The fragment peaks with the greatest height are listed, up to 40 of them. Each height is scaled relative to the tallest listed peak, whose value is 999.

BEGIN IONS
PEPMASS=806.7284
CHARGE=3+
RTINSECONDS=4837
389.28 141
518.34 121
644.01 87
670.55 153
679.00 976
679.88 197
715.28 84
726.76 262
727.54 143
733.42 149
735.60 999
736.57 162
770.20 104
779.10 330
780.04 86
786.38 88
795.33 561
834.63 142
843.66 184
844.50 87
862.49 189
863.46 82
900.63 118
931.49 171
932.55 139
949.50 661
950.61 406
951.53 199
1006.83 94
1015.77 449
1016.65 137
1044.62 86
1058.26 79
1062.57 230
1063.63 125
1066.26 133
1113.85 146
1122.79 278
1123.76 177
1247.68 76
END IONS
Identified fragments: {"y3": 389.28, "y4": 518.34, "y6": 733.42, "y7": 862.49, "y8": 949.50, "y9": 1062.57, "y11": 1247.68, "b13++": 679.00, "b14++": 735.60, "b15++": 779.10, "b16++": 843.66, "b17++": 900.63, "b19++": 1015.77, "b20++": 1066.26, "b21++": 1122.79, "y8-H2O": 931.49, "y9-H2O": 1044.62, "b16-H2O++": 834.63, "y7 13C": 863.46, "y8 13C": 950.61, "y9 13C": 1063.63}
Assignment: KGC[Carbamidomethyl]QQGQGAE[Methyl]INAISENTETLR - 50% or K[Methyl]GC[Carbamidomethyl]QQGQGAEINAISENTETLR - 30%
Source protein: Thrombospondin-2 (THBS2, P35442); Protein's organism: Homo sapiens; Neutral mass: 2417.163 Da

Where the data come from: Origin (species): Homo sapiens. Cleavage enzyme: trypsin. Fragmentation: CID. Fragment tolerance: 0.5 m/z.